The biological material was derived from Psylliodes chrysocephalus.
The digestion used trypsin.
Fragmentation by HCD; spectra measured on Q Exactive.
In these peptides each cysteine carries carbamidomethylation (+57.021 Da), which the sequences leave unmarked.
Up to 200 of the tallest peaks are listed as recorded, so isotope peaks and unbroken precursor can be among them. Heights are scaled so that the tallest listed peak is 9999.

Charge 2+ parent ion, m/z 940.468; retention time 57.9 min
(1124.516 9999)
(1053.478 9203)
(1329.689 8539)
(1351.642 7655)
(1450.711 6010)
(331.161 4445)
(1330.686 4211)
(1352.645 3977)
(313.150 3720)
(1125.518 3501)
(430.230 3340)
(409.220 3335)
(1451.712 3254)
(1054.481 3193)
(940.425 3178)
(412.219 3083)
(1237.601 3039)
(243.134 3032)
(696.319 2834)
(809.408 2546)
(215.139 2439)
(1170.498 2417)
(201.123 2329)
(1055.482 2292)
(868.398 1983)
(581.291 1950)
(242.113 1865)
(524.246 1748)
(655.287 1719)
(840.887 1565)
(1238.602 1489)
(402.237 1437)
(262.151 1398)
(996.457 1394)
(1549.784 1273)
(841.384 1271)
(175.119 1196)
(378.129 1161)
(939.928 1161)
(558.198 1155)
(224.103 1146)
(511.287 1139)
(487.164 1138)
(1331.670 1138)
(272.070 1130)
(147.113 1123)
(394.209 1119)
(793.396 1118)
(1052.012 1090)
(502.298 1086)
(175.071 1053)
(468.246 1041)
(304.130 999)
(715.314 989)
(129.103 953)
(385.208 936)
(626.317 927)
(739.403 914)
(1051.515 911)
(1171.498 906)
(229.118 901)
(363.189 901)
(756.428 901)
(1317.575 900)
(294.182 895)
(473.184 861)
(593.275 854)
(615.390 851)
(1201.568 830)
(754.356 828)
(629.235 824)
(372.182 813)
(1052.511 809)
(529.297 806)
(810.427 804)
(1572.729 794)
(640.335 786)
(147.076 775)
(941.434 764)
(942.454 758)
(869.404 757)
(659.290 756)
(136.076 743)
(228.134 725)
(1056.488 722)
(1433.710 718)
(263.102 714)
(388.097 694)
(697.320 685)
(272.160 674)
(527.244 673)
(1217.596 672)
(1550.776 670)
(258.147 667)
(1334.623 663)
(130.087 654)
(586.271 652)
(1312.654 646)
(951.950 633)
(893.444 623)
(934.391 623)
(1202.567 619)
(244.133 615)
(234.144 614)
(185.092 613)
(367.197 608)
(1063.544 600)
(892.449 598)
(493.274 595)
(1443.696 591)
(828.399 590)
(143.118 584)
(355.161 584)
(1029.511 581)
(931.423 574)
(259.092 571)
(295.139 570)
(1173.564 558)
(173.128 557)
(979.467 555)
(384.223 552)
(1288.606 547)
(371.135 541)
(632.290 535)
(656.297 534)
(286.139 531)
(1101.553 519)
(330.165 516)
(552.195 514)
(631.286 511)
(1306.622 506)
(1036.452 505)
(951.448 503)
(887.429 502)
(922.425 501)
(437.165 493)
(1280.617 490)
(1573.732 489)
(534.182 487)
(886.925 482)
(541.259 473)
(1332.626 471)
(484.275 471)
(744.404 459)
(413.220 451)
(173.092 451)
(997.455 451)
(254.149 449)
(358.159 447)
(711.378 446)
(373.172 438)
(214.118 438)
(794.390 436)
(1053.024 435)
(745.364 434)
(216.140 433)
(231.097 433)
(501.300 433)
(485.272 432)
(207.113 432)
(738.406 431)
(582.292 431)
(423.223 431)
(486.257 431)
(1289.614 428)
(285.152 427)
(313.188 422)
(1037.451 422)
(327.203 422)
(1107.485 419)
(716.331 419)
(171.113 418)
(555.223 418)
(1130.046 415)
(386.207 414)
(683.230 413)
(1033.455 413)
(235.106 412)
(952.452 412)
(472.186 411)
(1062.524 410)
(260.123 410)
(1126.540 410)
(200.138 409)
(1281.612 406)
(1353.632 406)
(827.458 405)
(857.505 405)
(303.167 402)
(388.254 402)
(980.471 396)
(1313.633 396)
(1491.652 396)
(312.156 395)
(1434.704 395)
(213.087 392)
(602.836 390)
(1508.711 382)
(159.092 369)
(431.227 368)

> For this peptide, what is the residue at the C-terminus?
Arginine, i.e. R.

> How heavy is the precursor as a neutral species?
The neutral mass is 1878.921 Da, from (m/z − 1.00728) × 2.

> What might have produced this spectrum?
- GTTAVVNLAGQNVMDFSR [0.99]

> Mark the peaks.
143.118 -> internal AV-CO, 171.113 -> internal AV, 173.092 -> internal TA, 175.119 -> y1, 200.138 -> internal NL-CO, 207.113 -> internal FS-CO, 214.118 -> internal VN, 228.134 -> internal NL, 235.106 -> internal FS, 242.113 -> b3-H2O, 254.149 -> internal TAV-H2O, 260.123 -> b3, 262.151 -> y2, 263.102 -> internal DF, 272.160 -> internal TAV, 303.167 -> a4, 313.150 -> b4-H2O, 313.188 -> internal VVN, 327.203 -> internal VNL, 331.161 -> b4, 384.223 -> internal AVVN, 402.237 -> a5, 409.220 -> y3, 412.219 -> b5-H2O, 413.220 -> b5-H2O iso1, 430.230 -> b5, 501.300 -> a6, 511.287 -> b6-H2O, 524.246 -> y4, 527.244 -> y9++, 529.297 -> b6, 626.317 -> b7-NH3, 655.287 -> y5, 739.403 -> b8-NH3, 754.356 -> y6, 756.428 -> b8, 827.458 -> b9, 868.398 -> y7, 869.404 -> y7 iso1, 996.457 -> y8, 997.455 -> y8 iso1, 1036.452 -> y9-NH3, 1037.451 -> y9-NH3 iso1, 1053.478 -> y9, 1054.481 -> y9 iso1, 1055.482 -> y9 iso2, 1056.488 -> y9 iso3, 1107.485 -> y10-NH3, 1124.516 -> y10, 1125.518 -> y10 iso1, 1237.601 -> y11, 1238.602 -> y11 iso1, 1334.623 -> y12-NH3, 1351.642 -> y12, 1352.645 -> y12 iso1, 1450.711 -> y13, 1451.712 -> y13 iso1, 1549.784 -> y14, 1550.776 -> y14 iso1

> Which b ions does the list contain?
b3, b4, b5, b6, b8 and b9.

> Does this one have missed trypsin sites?
There are none.

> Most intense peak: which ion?
At m/z 1124.516 the ion is y10, which denotes the last 10 residues (AGQNVMDFSR), charge 1+.

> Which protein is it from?
Epimerase family protein SDR39U1 (PSYICH_LOCUS15132, A0A9P0DBH0), residues 64 to 81.